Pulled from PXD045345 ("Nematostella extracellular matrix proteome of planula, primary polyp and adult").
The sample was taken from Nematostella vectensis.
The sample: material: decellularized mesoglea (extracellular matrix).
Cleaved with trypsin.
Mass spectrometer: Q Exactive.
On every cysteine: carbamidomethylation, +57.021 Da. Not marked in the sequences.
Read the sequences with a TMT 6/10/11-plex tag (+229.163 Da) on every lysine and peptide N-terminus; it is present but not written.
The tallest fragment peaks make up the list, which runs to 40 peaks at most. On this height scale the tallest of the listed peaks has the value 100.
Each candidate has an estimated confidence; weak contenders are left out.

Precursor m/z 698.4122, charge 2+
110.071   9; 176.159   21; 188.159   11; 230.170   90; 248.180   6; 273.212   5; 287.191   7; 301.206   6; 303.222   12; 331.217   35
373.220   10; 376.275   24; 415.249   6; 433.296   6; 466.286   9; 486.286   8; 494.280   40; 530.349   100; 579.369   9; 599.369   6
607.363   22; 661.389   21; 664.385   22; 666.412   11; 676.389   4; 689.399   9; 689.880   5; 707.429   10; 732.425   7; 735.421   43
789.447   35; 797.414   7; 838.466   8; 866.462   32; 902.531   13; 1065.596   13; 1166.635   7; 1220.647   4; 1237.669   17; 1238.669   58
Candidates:
#1 TYIGAMPGK, very likely, 90%
Modifications: only the fixed ones
Theoretical neutral mass: 1394.7998 Da
Explained intensity: 73%
Source protein: endopeptidase La (NEMVEDRAFT_v1g136650, A7SXE9)
Organism: Nematostella vectensis
Peak assignments:
110.071   9 = ?; 176.159   21 = ?; 188.159   11 = ?; 230.170   90 = whole tag; 248.180   6 = ?; 273.212   5 = ?; 287.191   7 = ?; 301.206   6 = ?; 303.222   12 = a1; 331.217   35 = b1
373.220   10 = ?; 376.275   24 = y1; 415.249   6 = ?; 433.296   6 = y2; 466.286   9 = a2; 486.286   8 = ?; 494.280   40 = b2; 530.349   100 = y3; 579.369   9 = a3; 599.369   6 = ?
607.363   22 = b3; 661.389   21 = y4; 664.385   22 = b4; 666.412   11 = ?; 676.389   4 = ?; 689.399   9 = precursor-H2O 2+; 689.880   5 = ?; 707.429   10 = a5; 732.425   7 = y5; 735.421   43 = b5
789.447   35 = y6; 797.414   7 = ?; 838.466   8 = a6; 866.462   32 = b6; 902.531   13 = y7; 1065.596   13 = y8; 1166.635   7 = ?; 1220.647   4 = ?; 1237.669   17 = ?; 1238.669   58 = ?